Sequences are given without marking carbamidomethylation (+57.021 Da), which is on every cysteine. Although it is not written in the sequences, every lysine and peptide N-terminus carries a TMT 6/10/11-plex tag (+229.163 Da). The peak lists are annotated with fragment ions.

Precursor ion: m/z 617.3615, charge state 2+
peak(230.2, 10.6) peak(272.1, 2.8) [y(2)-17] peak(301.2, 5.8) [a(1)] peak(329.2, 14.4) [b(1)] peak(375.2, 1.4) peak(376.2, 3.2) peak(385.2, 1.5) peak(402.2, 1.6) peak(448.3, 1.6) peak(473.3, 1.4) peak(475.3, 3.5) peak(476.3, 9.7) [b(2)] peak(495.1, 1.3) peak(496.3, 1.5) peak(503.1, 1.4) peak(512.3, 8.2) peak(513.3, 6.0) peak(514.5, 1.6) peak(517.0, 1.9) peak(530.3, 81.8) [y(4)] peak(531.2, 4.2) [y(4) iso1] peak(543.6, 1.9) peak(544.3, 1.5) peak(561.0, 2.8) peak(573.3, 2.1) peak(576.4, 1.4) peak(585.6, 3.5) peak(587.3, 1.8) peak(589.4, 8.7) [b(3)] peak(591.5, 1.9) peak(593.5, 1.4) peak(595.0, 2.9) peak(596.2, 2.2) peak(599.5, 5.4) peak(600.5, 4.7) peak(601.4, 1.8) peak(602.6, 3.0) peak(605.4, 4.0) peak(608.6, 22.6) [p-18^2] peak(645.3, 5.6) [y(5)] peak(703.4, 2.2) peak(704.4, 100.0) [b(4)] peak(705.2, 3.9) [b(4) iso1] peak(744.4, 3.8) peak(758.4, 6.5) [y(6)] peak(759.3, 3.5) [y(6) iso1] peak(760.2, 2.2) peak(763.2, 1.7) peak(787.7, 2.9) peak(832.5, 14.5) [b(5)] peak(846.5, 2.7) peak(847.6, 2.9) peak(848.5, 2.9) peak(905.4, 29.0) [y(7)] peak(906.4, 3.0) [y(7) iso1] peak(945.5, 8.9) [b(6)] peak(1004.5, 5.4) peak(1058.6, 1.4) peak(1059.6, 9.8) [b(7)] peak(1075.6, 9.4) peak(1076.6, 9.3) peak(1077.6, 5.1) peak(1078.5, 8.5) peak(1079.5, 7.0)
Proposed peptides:
- VFIDQINR: very strong
Theoretical neutral mass: 1232.7080 Da; Mass error: +0.4 ppm; Share of listed intensity explained: 68%; Bond coverage: 7 of 7; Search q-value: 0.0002; Source protein: Protein O-glucosyltransferase 1 (POGLUT1, Q8NBL1); Residues: 34-41; Species: Homo sapiens; Observed mass: 1232.708 Da

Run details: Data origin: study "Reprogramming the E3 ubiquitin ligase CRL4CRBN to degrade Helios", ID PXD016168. Biological source: Homo sapiens. The sample: run type: fraction series; strain: Jurkat; material: cells; health: T-cell acute lymphoblastic leukemia cell line; time: 4 hours; tmt channels: vehicle (DMSO) x3, ALV1 1 µM, ALV2 1 µM; fraction: 4. Cleaved with trypsin. The peptide ions were fragmented by CID; the mass spectrometer was Orbitrap Fusion Lumos. Expect fragment mass errors of up to 0.5 m/z.